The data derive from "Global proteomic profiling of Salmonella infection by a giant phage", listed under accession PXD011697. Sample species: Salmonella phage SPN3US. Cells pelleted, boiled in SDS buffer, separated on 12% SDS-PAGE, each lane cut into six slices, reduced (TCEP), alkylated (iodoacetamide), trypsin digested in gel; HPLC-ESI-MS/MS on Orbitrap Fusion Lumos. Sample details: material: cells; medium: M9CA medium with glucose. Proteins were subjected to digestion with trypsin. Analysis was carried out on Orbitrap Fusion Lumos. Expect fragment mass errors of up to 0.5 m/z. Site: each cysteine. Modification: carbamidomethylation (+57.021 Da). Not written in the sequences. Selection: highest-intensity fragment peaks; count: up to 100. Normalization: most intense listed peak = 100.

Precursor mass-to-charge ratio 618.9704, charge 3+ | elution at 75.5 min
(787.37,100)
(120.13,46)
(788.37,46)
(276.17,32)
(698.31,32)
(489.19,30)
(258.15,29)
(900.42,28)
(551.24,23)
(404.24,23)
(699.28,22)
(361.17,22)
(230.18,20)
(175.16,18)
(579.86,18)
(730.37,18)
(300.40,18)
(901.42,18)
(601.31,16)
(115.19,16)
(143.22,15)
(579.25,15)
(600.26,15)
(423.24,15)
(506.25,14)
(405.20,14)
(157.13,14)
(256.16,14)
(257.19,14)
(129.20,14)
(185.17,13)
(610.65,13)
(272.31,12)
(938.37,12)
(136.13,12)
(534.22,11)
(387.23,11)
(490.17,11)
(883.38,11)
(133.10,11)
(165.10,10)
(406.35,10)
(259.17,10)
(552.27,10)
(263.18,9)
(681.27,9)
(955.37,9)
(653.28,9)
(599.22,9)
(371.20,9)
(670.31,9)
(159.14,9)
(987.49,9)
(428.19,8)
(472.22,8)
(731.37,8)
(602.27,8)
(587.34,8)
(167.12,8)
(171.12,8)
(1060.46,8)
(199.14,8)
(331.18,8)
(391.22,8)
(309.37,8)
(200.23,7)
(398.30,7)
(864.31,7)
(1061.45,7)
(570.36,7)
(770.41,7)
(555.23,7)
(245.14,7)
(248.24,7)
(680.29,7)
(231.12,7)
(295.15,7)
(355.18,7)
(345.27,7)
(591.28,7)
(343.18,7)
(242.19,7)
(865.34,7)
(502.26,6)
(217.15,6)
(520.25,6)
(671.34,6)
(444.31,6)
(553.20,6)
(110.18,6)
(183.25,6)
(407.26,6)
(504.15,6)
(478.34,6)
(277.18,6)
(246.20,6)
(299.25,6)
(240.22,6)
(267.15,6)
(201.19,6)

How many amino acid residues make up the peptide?
Its length is 15 residues.

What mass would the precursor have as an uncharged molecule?
M = (m/z − 1.00728) × 3 = 1853.889 Da.

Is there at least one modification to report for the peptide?
No, nothing to report.

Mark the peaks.
175.16 y1, 361.17 y3, 489.19 y4, 245.14 y4++, 730.37 y6, 787.37 y7, 900.42 y8, 1060.46 y9, 579.25 y10++, 653.28 y11++, 276.17 b2, 404.24 b3, 551.24 b4, 698.31 b5, 955.37 b7, 478.34 b7++, 157.13 y1-H2O, 343.18 y3-H2O, 472.22 y4-NH3, 600.26 y5-NH3, 770.41 y7-NH3, 258.15 b2-H2O, 534.22 b4-NH3, 680.29 b5-H2O, 681.27 b5-NH3, 670.31 a5, 120.13 immonium F, 490.17 y4 M+1, 552.27 b4 M+1, 731.37 y6 M+1, 788.37 y7 M+1, 901.42 y8 M+1

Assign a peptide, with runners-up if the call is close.
FQQFFPCIGIQQGER [99%]

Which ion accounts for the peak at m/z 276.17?
The ion b2 gives the peak at m/z 276.17; it corresponds to the first 2 residues (FQ), charge 1+.

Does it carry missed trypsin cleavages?
Count: 0.

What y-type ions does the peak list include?
y1, y3, y4, y6, y7, y8, y9, y10 and y11.